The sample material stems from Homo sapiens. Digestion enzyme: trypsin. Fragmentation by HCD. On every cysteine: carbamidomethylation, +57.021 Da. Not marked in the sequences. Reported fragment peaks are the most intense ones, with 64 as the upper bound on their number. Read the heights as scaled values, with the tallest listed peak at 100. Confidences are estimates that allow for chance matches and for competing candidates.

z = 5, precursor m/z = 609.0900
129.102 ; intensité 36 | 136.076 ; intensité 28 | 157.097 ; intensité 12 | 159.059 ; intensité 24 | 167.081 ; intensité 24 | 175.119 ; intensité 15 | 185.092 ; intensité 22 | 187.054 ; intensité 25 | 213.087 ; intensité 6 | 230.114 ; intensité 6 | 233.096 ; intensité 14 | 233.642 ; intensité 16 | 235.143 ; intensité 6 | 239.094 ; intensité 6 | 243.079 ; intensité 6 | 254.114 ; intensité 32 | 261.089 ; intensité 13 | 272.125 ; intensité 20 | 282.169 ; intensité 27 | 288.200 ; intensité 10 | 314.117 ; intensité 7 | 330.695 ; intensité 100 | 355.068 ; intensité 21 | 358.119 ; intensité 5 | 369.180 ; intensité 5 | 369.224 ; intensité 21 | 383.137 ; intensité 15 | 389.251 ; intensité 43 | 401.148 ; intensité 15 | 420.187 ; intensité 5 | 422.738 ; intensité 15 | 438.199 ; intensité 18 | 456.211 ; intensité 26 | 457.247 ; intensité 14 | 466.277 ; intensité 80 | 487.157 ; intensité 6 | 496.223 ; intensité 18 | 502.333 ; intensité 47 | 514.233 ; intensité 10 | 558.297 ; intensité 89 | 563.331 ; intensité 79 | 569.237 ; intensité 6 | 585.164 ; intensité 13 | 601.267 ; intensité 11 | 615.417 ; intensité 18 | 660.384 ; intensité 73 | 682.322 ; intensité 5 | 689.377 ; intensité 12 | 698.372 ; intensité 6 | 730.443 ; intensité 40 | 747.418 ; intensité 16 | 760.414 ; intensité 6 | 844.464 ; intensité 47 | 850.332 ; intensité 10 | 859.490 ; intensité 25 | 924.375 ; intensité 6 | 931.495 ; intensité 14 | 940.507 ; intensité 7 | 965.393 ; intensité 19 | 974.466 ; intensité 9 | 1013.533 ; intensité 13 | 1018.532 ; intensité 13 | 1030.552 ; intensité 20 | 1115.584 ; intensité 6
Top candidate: EMASLSVETQSTSSEEMVPSSPSPPPPPR (probable)
Modifications: none
Molecular formula: C127H205N33O49S2
Monoisotopic mass: 3040.4005 Da
Mass error: +4.3 ppm
Taxon: Homo sapiens
Neutral mass: 3040.414 Da
Residues the ladder does not order: E1-M2, A3-V18
Fragment matches: 330.695 y(6)²⁺ | 558.297 y(11)²⁺ | 466.277 y(4) | 563.331 y(5) | 660.384 y(6) | 844.464 y(8) | 254.114 internal PSS-H2O | 282.169 y(5)²⁺ | 456.211 internal PSSPS | 167.081 internal PS-H2O | 185.092 internal PS | 369.224 y(3) | 272.125 internal PSS | 747.418 y(7) | 233.642 y(4)²⁺ | 175.119 y(1) | 401.148 b(4)-H2O | 422.738 y(8)²⁺ | 233.096 a(2) | 931.495 y(9) | 457.247 y(9)-H2O²⁺ | 1018.532 y(10) | 261.089 b(2) | 157.097 internal PS-CO | 601.267 b(6)-H2O | 514.233 b(5)-H2O | 974.466 y(19)-H2O²⁺ | 314.117 b(3)-H2O | 243.079 b(2)-H2O | 230.114 internal TQ | 1115.584 y(11) | 369.180 internal PSSP